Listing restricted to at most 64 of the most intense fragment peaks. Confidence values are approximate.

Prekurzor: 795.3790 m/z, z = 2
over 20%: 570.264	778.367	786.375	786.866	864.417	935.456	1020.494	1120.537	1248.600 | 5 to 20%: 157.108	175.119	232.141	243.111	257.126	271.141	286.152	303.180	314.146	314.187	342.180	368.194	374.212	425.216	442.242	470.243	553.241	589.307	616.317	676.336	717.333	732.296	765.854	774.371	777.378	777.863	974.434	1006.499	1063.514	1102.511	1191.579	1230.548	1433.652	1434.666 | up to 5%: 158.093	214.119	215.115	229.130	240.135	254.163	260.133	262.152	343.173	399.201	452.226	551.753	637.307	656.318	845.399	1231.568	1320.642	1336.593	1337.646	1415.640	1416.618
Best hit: RPSNDFQEQQQGR
Reliability: very high
Mods: none
Chemical formula: C64H100N24O24
Error: +5.8 ppm
Matched intensity: 49%
Bond coverage: 10 of 12
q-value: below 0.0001
Species: Bombyx mori
Neutral mass: 1588.743 Da
Identified fragments: 157.108 is y1-18 | 158.093 is y1-17 | 175.119 is y1 | 215.115 is y2-17 | 229.130 is int QQ-28 | 232.141 is y2 | 254.163 is b2 | 257.126 is int QQ | 314.146 is int QQG | 343.173 is y3-17 | 551.753 is b9^2 | 553.241 is b5-17 | 570.264 is b5 | 616.317 is y5 | 717.333 is b6 | 786.375 is parent-18^2 | 786.866 is parent-17^2 | 845.399 is b7 | 974.434 is b8 | 1020.494 is y8 | 1102.511 is b9 | 1230.548 is b10 | 1231.568 is y10-18 | 1336.593 is y11 | 1415.640 is b12 | 1416.618 is y12-17 | 1433.652 is y12 | 1434.666 is y12 13C

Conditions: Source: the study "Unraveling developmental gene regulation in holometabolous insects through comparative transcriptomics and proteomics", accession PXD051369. The sample under study is from Bombyx mori. Sample details: material: whole animal; time: pupa, day 3 post-pupation; stage: pupa. Proteolytic enzyme: trypsin. Run on Orbitrap Exploris 480, fragmented with HCD.